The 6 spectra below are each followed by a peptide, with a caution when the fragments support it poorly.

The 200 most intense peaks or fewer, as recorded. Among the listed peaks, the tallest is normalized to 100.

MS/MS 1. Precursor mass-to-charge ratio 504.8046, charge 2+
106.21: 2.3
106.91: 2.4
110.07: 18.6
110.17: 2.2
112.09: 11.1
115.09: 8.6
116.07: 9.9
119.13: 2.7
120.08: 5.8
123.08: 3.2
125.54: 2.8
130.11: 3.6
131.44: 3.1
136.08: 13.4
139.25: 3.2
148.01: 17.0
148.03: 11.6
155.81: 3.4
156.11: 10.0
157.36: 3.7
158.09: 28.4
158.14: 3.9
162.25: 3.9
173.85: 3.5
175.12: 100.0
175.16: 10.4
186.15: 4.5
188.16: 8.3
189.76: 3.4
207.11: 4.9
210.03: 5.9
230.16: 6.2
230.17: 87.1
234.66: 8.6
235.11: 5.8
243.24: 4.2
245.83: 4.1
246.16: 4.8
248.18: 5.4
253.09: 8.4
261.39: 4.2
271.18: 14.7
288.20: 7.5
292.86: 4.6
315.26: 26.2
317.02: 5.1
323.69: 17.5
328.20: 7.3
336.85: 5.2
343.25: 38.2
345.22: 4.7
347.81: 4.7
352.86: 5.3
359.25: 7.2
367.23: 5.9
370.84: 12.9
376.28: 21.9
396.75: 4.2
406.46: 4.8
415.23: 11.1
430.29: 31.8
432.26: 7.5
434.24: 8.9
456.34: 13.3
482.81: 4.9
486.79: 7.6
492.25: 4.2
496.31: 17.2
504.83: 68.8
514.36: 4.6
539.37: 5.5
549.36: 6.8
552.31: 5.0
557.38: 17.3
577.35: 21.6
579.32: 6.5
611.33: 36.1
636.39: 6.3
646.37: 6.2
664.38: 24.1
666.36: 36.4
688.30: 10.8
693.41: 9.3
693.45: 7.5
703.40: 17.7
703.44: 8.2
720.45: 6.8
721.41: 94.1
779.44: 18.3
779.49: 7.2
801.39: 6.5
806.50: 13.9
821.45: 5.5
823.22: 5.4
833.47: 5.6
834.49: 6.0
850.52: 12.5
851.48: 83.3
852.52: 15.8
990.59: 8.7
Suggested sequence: [TMT6plex]-LSFSGLR 99%
Theoretical neutral mass: 1007.5967 Da; Observed mass: 1007.595 Da
Peak identities: imm. R-NH3 112.09, imm. F 120.08, y1-NH3 158.09, y1 175.12, whole tag 230.17, y2-NH3 271.18, y2 288.20, a1 315.26, y3-NH3 328.20, b1 343.25, y3 345.22, y4-NH3 415.23, b2 430.29, y4 432.26, a3 549.36, b3 577.35, y5 579.32, a4 636.39, b4-H2O 646.37, b4 664.38, y6 666.36, a5 693.41, b5-H2O 703.40, b5 721.41, a6 806.50, b6 834.49

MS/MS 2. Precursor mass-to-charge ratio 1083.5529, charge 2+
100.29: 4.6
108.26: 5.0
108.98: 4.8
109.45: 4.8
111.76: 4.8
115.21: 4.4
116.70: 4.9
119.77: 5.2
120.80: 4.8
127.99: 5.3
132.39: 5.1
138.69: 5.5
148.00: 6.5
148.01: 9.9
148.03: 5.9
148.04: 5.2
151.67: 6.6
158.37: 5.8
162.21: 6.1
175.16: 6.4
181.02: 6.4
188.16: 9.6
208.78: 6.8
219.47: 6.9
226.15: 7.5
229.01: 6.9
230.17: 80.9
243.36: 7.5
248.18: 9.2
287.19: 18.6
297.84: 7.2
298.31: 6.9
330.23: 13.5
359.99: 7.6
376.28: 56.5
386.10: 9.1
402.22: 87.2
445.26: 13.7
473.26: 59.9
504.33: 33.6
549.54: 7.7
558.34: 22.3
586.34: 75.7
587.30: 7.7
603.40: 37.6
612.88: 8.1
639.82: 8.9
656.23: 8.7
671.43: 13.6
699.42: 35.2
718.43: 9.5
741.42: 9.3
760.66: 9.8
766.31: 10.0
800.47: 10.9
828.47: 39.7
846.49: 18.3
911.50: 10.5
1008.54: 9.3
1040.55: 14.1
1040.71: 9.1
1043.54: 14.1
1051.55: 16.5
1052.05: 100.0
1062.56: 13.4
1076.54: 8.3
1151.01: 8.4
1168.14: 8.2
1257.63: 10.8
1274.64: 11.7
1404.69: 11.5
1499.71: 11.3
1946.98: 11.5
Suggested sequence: [TMT6plex]-GDALIEM[Oxidation]ESEQDVQK[TMT6plex] 99%
Theoretical neutral mass: 2165.0928 Da; Observed mass: 2165.091 Da
Peak identities: whole tag 230.17, b1 287.19, y1 376.28, b2 402.22, a3 445.26, b3 473.26, y2 504.33, a4 558.34, b4 586.34, y8-H2O++ 587.30, y3 603.40, a5 671.43, b5 699.42, y4 718.43, a6 800.47, b6 828.47, y5 846.49, b7-CH4SO 911.50, b8-CH4SO 1040.55, precursor-CH4SO++ 1051.55, y7 1062.56, y9-CH4SO 1274.64, b12-CH4SO 1499.71

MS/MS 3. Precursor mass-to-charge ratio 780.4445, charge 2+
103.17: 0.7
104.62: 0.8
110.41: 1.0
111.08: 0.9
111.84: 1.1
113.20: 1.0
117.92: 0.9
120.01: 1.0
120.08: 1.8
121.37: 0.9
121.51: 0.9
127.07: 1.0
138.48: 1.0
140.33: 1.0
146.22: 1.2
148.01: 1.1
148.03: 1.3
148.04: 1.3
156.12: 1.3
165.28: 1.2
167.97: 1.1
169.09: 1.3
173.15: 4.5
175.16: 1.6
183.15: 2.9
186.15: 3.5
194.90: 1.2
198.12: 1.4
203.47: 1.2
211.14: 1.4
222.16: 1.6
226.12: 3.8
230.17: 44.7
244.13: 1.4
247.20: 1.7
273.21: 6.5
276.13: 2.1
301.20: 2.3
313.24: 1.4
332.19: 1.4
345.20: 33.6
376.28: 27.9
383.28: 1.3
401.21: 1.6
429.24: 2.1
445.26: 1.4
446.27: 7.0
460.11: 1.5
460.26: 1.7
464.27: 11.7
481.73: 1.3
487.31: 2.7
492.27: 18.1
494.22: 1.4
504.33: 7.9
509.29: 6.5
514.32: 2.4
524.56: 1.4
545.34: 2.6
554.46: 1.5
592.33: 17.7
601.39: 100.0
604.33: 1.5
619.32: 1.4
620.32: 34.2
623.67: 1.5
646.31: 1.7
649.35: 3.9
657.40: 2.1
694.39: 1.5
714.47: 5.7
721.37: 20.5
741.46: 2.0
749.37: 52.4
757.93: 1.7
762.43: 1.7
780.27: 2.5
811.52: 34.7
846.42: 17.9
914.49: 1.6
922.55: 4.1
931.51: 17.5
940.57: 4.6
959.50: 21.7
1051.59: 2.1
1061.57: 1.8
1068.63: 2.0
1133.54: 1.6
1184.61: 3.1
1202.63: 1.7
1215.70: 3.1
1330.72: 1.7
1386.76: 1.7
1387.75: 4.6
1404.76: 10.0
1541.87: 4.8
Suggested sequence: [TMT6plex]-DFQEPLPQK[TMT6plex] 99%
Theoretical neutral mass: 1558.8761 Da; Observed mass: 1558.874 Da
Peak identities: imm. F 120.08, PL-CO internal 183.15, PQ-CO internal 198.12, PL internal 211.14, PQ internal 226.12, whole tag 230.17, FQ internal 276.13, b1 345.20, y1 376.28, a2 464.27, y2-NH3 487.31, b2 492.27, y2 504.33, a3 592.33, y3 601.39, b3 620.32, y4 714.47, a4 721.37, b4 749.37, y5 811.52, b5 846.42, y6-H2O 922.55, a6 931.51, y6 940.57, b6 959.50, y7-NH3 1051.59, y7 1068.63, b8 1184.61, y8 1215.70

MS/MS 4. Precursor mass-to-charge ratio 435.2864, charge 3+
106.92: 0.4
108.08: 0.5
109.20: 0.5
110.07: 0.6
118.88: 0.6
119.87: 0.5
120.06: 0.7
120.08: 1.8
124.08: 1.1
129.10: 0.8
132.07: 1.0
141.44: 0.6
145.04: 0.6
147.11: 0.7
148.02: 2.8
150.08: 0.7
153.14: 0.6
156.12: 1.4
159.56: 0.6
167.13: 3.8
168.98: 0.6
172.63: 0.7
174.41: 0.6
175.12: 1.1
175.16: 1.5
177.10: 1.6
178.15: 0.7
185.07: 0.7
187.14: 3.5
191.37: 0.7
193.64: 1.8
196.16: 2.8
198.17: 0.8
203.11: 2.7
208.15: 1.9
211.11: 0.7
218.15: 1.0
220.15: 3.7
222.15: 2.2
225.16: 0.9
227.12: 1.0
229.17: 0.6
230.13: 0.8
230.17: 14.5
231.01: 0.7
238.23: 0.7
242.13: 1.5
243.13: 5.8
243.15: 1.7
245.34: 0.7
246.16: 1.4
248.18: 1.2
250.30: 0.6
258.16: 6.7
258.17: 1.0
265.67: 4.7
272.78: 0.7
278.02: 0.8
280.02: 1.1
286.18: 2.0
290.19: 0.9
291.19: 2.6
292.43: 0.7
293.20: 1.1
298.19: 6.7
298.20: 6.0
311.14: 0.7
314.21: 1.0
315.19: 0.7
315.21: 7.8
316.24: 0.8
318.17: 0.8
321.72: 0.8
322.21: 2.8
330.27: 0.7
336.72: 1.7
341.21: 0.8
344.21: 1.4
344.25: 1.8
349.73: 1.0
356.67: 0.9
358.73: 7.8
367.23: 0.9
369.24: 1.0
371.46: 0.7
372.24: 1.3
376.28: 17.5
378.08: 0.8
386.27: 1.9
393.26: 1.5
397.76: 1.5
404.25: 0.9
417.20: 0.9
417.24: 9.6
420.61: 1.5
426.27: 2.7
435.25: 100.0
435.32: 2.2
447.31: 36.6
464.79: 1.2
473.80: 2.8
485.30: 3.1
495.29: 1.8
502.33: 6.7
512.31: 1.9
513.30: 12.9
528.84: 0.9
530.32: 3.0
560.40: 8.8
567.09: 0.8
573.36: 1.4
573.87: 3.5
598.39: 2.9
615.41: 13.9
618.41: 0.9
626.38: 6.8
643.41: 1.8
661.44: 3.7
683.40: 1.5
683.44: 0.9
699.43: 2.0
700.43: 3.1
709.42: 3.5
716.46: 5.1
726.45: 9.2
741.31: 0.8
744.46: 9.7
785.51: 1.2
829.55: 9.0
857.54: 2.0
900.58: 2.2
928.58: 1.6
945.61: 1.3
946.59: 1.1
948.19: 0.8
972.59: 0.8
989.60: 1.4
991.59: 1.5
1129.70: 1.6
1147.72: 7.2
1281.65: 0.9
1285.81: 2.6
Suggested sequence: [TMT6plex]-RGSLTIAK[TMT6plex] 99%
Theoretical neutral mass: 1302.8389 Da; Observed mass: 1302.837 Da
Peak identities: b1++ 193.64, b2++ 222.15, whole tag 230.17, b3++ 265.67, b4++ 322.21, y1 376.28, b1 386.27, b2-NH3 426.27, y2 447.31, b7++ 464.79, a3 502.33, b3-H2O 512.31, b3-NH3 513.30, b3 530.32, y3 560.40, a4 615.41, b4-NH3 626.38, b4 643.41, y4 661.44, a5 716.46, b5-H2O 726.45, b5 744.46, a6 829.55, b6 857.54, a7 900.58, b7 928.58

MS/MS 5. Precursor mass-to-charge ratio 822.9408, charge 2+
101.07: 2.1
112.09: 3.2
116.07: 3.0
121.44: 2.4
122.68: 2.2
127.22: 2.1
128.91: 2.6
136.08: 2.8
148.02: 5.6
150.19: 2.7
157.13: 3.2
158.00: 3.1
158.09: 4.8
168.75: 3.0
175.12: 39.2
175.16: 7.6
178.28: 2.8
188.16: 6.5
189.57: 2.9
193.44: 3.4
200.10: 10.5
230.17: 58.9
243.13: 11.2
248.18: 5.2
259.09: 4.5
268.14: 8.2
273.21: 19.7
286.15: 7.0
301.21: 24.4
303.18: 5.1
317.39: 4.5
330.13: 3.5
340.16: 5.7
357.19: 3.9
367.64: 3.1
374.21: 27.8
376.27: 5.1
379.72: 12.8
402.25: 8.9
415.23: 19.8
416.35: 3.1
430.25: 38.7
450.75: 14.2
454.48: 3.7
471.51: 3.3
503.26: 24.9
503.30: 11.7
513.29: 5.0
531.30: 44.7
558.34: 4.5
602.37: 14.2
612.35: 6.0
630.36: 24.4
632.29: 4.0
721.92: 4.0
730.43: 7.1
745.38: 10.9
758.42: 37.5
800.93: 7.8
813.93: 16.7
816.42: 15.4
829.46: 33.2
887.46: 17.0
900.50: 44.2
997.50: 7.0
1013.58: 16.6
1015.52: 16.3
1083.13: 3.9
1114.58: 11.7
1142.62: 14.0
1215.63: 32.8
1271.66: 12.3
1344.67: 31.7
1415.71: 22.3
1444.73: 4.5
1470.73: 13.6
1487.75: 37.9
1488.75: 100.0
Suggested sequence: [TMT6plex]-AETVQAALEEAQR 99%
Theoretical neutral mass: 1643.8682 Da; Observed mass: 1643.867 Da
Peak identities: imm. Q 101.07, imm. R-NH3 112.09, y1-NH3 158.09, y1 175.12, QA internal 200.10, whole tag 230.17, LE internal 243.13, EE internal 259.09, a1 273.21, y2-NH3 286.15, b1 301.21, y2 303.18, EEA internal 330.13, y3-NH3 357.19, y3 374.21, a2 402.25, b2 430.25, y4 503.26, a3 503.30, b3-H2O 513.29, b3 531.30, a4 602.37, b4-H2O 612.35, b4 630.36, y5 632.29, a5 730.43, y6 745.38, b5 758.42, precursor-H2O++ 813.93, y7 816.42, b6 829.46, y8 887.46, b7 900.50, y9-H2O 997.50, b8 1013.58, y9 1015.52, y10 1114.58, b9 1142.62, y11 1215.63, b10 1271.66, y12 1344.67

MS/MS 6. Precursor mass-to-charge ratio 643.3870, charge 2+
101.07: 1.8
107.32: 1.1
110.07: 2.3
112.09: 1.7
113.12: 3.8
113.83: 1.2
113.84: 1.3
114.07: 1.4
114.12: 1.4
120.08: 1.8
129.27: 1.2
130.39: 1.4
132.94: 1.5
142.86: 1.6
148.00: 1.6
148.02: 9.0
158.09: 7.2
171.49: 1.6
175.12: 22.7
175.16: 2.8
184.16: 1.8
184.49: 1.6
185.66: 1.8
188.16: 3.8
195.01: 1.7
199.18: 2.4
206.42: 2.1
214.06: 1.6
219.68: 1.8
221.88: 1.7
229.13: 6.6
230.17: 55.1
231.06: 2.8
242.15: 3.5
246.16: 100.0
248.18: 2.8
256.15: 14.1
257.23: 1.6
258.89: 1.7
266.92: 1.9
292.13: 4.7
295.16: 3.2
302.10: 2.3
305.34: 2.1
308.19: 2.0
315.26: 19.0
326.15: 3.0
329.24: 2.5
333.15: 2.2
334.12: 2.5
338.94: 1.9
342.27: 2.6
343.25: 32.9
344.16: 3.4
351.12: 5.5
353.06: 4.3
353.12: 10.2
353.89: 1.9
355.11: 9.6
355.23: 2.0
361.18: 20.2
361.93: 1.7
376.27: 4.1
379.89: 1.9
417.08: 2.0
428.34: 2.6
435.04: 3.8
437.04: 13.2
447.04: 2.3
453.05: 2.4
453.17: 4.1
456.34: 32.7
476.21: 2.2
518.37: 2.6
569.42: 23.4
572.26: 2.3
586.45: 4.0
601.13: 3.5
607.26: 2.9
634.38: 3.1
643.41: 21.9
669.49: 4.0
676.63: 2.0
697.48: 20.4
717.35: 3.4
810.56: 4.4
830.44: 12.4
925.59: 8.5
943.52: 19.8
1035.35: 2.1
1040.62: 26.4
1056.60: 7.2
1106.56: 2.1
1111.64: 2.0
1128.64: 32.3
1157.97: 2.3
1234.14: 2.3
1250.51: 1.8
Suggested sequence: [TMT6plex]-IILEINDAR 75%
Observed mass: 1284.759 Da
Peak identities: imm. R-NH3 112.09, y1-NH3 158.09, y1 175.12, y2-NH3 229.13, whole tag 230.17, y2 246.16, a1 315.26, b1 343.25, y3-NH3 344.16, y3 361.18, a2 428.34, b2 456.34, b3 569.42, precursor-H2O++ 634.38, y6 717.35, y7 830.44, b6 925.59, y8 943.52, b7 1040.62

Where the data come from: The material is from Mus musculus. Enzyme: trypsin. Spectrometer: Orbitrap Fusion Lumos.